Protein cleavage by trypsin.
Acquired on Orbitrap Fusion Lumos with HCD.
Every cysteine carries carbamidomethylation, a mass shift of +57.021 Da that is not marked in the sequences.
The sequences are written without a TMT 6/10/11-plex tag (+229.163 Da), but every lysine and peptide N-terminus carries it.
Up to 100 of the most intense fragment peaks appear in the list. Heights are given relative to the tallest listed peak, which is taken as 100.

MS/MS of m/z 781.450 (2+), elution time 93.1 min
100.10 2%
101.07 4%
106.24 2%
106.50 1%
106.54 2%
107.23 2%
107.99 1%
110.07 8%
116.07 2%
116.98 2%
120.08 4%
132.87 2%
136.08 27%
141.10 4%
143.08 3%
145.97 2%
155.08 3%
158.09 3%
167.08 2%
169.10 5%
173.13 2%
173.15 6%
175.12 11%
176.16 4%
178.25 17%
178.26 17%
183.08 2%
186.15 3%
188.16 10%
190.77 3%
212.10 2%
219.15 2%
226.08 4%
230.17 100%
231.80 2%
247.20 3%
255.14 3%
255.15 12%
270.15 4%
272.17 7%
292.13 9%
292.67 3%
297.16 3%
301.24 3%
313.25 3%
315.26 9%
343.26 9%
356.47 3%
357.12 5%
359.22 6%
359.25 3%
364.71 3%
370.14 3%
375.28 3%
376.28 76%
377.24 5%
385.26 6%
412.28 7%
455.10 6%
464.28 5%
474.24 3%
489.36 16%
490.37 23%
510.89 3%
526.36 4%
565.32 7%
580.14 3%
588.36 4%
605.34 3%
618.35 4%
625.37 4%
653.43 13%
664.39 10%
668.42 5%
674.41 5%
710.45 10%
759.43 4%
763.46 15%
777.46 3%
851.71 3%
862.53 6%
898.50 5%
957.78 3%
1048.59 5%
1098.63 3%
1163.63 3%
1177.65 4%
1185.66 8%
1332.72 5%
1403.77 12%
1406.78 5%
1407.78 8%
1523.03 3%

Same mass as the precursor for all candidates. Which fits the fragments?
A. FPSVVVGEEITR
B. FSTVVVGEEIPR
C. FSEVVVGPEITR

Answer: B

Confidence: firm
Annotation: 120.08 imm F, 158.09 y1-NH3+, 175.12 y1+, 230.17 tag ion, 255.15 y2-NH3+, 272.17 y2+, 377.24 b1+, 385.26 y3+, 464.28 b2+, 565.32 b3+, 664.39 b4+, 763.46 b5+, 862.53 b6+, 898.50 y8+, 1048.59 b8+, 1098.63 y10+, 1177.65 b9+, 1185.66 y11+